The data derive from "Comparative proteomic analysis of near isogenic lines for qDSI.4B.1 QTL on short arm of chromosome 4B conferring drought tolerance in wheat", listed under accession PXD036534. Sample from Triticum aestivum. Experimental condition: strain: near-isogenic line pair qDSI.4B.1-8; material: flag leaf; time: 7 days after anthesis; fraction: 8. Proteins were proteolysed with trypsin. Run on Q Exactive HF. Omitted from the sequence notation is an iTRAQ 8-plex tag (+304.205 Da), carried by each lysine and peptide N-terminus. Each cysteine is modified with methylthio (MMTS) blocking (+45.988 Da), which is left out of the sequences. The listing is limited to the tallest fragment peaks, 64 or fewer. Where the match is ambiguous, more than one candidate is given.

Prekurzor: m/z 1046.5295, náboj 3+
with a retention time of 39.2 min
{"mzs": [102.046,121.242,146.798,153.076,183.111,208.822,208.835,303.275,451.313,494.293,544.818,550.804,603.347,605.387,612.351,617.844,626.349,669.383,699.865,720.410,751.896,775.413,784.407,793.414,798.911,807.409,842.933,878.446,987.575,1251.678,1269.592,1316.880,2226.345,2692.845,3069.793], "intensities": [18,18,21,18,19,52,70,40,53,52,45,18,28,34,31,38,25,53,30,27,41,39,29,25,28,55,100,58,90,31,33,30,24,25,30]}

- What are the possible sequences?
  - RVQLADTYM(+15.99)SQAALGDANQDAM(+15.99)K	0.99

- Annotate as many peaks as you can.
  [(451.31, "y1+"), (494.29, "b6++"), (544.82, "b7++"), (605.39, "y3-CH4SO+"), (626.35, "b8++"), (669.38, "y3+"), (699.87, "b9++"), (720.41, "y4-CH4SO+"), (784.41, "y4+"), (807.41, "b11++"), (842.93, "b12++"), (878.45, "b13++"), (987.58, "b6+"), (1251.68, "b8+"), (1269.59, "y9+")]